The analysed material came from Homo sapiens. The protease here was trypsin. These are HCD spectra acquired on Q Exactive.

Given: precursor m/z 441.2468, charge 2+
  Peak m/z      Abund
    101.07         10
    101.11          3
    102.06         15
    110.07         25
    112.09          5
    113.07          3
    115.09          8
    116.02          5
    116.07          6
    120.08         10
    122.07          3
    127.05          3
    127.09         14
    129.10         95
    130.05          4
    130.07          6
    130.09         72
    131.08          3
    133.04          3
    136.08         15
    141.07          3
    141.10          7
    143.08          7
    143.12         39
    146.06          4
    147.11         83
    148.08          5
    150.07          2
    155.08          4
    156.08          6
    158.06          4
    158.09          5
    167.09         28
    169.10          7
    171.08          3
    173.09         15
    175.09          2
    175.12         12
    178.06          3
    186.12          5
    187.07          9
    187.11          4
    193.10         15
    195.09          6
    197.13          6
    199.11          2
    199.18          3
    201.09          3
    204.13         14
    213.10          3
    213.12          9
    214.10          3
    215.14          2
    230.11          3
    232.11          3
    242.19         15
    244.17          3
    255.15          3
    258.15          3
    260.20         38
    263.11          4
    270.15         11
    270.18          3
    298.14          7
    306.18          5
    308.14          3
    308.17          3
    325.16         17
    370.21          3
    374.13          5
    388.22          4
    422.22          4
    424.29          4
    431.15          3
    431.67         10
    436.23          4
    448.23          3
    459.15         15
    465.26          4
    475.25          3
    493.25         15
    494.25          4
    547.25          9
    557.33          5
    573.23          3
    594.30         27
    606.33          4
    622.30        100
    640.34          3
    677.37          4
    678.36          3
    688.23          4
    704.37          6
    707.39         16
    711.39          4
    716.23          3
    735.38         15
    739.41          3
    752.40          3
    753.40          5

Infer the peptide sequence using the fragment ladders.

The neutral mass of the precursor (m/z 441.2468, 2+) is 880.479 Da.

With water plus a proton (19.018) as the starting point, the y ladder from the C-terminus reads:
y1 147.11: +128.09 = K
y2 204.13: +57.02 = G
y? 640.34: +436.21 = a gap that this step does not resolve
y? 739.41: +99.07 = V
What is left from the last y ion to MH+: 142.08 = a gap consistent with A + A

In the b series, reading runs from the N-terminus and begins at a proton (1.007):
b2 143.08: +142.07 = a gap consistent with A + A
b4 436.23: +293.15 = a gap that fits H + R (order open)
b6 678.36: +242.13 = a gap that fits E + L/I, or K + N (order open)
b7 735.38: +57.02 = G
From the last b ion up to MH+ less water: 128.10 = K

Between the cleavages of b 436.23 and y 640.34, by the precursor mass: 194.08 = H(+57.02)

Reading, N- to C-terminus: [142.07 Da]VH[Carbamidomethyl][242.13 Da]GK (unresolved stretches are given as masses).

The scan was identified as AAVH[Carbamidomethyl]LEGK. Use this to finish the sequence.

142.07 Da is AA, whose residues add up to 142.074.
242.13 Da is LE, whose residues add up to 242.127.
Total: 880.477 Da calculated, 880.479 Da from the precursor.

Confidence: 90%
Identified fragments: {"101.11": "K immonium", "102.06": "E immonium", "110.07": "H immonium", "115.09": "a2+", "129.10": "y1-H2O+", "130.09": "y1-NH3+", "143.08": "b2+", "147.11": "y1+", "186.12": "y2-H2O+", "187.11": "y2-NH3+", "204.13": "y2+", "370.21": "y6++", "436.23": "b4+", "640.34": "y5+", "678.36": "b6+", "707.39": "a7+", "735.38": "b7+", "739.41": "y6+"}